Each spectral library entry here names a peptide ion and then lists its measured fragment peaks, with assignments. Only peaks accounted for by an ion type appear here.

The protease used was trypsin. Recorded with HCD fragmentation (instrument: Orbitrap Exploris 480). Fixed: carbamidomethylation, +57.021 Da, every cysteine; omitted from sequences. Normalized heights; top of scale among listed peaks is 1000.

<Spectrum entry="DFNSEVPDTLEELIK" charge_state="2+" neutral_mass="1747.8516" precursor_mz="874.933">
<mass>120.08 129.10 130.09 147.11 184.07 202.08 229.12 235.11 262.12 263.10 313.11 331.12 377.14 430.19 446.17 464.18 502.32 529.29 575.21 576.20 593.22 631.37 674.27 675.27 685.30 692.28 845.49 1057.58 1156.64 1285.68 1372.71</mass>
<i>46 172 25 74 28 72 30 152 31 120 35 56 89 26 57 64 32 32 114 75 97 32 41 48 68 44 40 1000 193 93 66</i>
<label>"imm(F)" "y1-H2O" "y1-NH3" "y1" "internal NS-H2O" "internal NS" "internal EV" "a2" "internal FN" "b2" "internal NSE-H2O" "internal NSE" "b3" "internal NSEV" "b4-H2O" "b4" "y4" "y9++" "b5-H2O" "b5-NH3" "b5" "y5" "b6-H2O" "b6-NH3" "internal PDTLEE" "b6" "y7" "y9" "y10" "y11" "y12"</label>
</Spectrum>
Match confidence: 99%

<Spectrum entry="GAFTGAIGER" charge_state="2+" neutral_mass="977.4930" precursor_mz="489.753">
<mass>101.07 102.05 120.08 129.07 175.12 221.13 230.11 231.11 249.12 276.13 361.18 377.19 416.72 474.27 480.75 545.30 602.32 685.36 703.37 832.43 850.44</mass>
<i>125 51 1000 72 140 129 44 66 102 60 149 53 122 145 65 102 660 43 521 48 128</i>
<label>"a2" "imm(E)" "imm(F)" "b2" "y1" "internal FT-CO" "internal TGA" "internal FT-H2O" "internal FT" "b3" "y3" "b4" "y8-H2O++" "y4" "precursor-H2O++" "y5" "y6" "y7-H2O" "y7" "y8-H2O" "y8"</label>
</Spectrum>
Match confidence: 99%